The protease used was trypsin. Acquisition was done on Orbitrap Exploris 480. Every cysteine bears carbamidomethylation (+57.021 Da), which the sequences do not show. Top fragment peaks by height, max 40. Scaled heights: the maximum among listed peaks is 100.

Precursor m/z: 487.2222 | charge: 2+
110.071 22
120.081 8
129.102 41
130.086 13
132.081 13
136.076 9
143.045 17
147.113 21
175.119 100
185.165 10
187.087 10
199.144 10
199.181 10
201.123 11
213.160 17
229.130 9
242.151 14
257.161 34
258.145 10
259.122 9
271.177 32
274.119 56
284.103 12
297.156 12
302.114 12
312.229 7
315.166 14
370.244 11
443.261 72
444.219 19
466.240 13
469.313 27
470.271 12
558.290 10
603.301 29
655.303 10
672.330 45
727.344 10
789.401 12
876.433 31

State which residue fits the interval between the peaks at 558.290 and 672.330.
The step is 114.040; asparagine (N) has residue mass 114.043 and matches it.

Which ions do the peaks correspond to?
y4: 443.261
a2: 274.119
y6: 672.330
y1-H2O: 129.102
y2-H2O: 257.161
y1: 147.113
y1-NH3: 130.086
b2: 302.114
int. PAQ: 297.156
b2-H2O: 284.103
y6-NH3: 655.303
y2-NH3: 258.145
y5: 558.290

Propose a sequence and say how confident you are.
DWNDPAQK
Certainty: near certain

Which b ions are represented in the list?
b2.

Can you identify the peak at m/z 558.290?
At m/z 558.290: y5, corresponding to the last 5 residues (DPAQK), charge 1+.